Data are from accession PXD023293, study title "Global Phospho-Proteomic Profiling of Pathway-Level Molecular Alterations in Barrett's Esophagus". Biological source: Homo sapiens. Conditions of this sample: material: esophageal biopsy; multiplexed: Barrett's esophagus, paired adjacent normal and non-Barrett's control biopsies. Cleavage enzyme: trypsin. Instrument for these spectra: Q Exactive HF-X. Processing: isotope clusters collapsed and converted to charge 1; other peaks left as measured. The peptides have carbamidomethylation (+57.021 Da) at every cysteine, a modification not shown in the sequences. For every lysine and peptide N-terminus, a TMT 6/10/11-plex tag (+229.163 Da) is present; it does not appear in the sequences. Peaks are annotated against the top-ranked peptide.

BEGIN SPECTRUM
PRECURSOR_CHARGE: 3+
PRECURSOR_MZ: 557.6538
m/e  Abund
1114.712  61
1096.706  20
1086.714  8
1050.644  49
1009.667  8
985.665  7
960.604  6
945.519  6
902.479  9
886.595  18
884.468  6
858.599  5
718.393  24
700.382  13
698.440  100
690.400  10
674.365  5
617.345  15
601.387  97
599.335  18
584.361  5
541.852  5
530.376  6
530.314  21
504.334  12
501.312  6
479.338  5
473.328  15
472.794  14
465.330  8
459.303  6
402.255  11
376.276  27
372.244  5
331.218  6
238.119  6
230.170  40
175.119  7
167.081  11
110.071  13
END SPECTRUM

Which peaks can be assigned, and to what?
376.276 (y1 +K); 504.334 (y2 +Q); 601.387 (y3 +P); 698.440 (y4 +P); 331.218 (b1 +T); 402.255 (b2 +A); 530.314 (b3 +Q); 617.345 (b4 +S); 718.393 (b5 +T); 902.479 (b7 +PS); 584.361 (y3-NH3); 599.335 (b4-H2O); 700.382 (b5-H2O); 884.468 (b7-H2O); 690.400 (a5); 230.170 (intact tag)

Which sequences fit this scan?
TAQSTPSAPPQK (confidence 99%)

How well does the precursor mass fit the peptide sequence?
The computed m/z is 557.6541; the error is therefore -0.5 ppm.

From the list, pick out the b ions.
b1, b2, b3, b4, b5 and b7.

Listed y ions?
y1, y2, y3 and y4.

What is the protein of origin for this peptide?
Receptor-type tyrosine-protein phosphatase F (PTPRF, P10586), residues 601 to 612.